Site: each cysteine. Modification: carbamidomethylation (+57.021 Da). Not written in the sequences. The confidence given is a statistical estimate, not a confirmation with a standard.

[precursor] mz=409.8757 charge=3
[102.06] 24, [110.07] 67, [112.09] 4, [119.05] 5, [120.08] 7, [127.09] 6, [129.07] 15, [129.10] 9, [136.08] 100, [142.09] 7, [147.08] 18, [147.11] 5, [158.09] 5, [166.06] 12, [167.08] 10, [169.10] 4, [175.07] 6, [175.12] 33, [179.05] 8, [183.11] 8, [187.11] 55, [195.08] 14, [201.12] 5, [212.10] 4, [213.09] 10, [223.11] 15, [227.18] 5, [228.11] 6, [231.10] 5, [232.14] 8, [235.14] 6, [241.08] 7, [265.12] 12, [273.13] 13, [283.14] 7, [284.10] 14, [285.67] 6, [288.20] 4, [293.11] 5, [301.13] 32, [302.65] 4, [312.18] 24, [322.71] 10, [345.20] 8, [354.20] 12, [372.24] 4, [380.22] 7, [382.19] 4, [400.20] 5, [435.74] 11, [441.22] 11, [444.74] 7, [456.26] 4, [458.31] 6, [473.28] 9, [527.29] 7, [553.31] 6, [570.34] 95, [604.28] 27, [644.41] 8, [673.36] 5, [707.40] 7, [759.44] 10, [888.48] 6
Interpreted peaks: 175.12 (y1), 288.20 (y2), 473.28 (y4), 570.34 (y5), 285.67 (y5(2+)), 707.40 (y6), 354.20 (y6(2+)), 435.74 (y7(2+)), 158.09 (y1-17), 456.26 (y4-17), 553.31 (y5-17), 241.08 (b2-18), 102.06 (a1), 231.10 (a2), 212.10 (internal-PN), 273.13 (internal-YH-28), 283.14 (internal-PNA), 301.13 (internal-YH), 400.20 (internal-VYH), 110.07 (imm H), 112.09 (imm R-17), 136.08 (imm Y)
Suggested sequence: EEVYHPNALR
Reliability: 99%
Runners-up: -
Mods: none
Monoisotopic mass: 1226.6044 Da
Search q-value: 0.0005
Organism: Arabidopsis thaliana
Cleavage: one end was not made by the enzyme

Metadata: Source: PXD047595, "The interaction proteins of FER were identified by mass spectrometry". Organism of origin: Arabidopsis thaliana. Recorded for this sample: genotype: FER-GFP transgenic; treatment: FER-GFP pull-down. Digested with trypsin. MS2 spectra: HCD, acquired on Q Exactive Plus.